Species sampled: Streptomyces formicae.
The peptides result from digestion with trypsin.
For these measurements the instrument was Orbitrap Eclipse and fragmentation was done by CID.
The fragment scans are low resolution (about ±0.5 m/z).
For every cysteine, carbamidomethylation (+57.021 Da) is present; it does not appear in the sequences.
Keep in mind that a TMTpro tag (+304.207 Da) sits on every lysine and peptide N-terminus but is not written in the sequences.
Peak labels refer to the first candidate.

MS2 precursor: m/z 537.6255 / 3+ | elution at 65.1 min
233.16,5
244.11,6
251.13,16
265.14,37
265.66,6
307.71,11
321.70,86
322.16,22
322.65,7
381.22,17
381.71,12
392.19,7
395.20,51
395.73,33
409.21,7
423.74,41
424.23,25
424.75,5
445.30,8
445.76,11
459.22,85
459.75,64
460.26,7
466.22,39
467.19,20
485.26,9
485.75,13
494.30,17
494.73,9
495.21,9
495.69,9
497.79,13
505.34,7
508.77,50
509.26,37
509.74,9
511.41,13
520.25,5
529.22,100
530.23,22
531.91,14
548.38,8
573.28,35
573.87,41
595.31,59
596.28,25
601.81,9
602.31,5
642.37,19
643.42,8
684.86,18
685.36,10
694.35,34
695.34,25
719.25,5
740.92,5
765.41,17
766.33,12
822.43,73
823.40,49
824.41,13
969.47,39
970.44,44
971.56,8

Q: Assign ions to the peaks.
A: 409.21 -> y3+ +YAR; 466.22 -> y4+ +G; 595.31 -> y5+ +E; 694.35 -> y6+ +V; 765.41 -> y7+ +A; 822.43 -> y8+ +G; 969.47 -> y9+ +F; 485.26 -> y9++; 529.22 -> b2+ +SH; 265.14 -> b2++; 642.37 -> b3+ +L; 321.70 -> b3++; 395.20 -> b4++ +F; 423.74 -> b5++ +G; 459.22 -> b6++ +A; 508.77 -> b7++ +V; 573.28 -> b8++ +E; 531.91 -> precursor-H2O+++; 530.23 -> b2+ M+1; 596.28 -> y5+ M+1; 643.42 -> b3+ M+1; 823.40 -> y8+ M+1

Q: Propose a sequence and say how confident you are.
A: SHLFGAVEGYAR
Posterior probability: 0.99
Other contenders: none

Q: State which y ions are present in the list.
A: y3, y4, y5, y6, y7, y8 and y9.

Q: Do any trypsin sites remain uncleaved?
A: None present.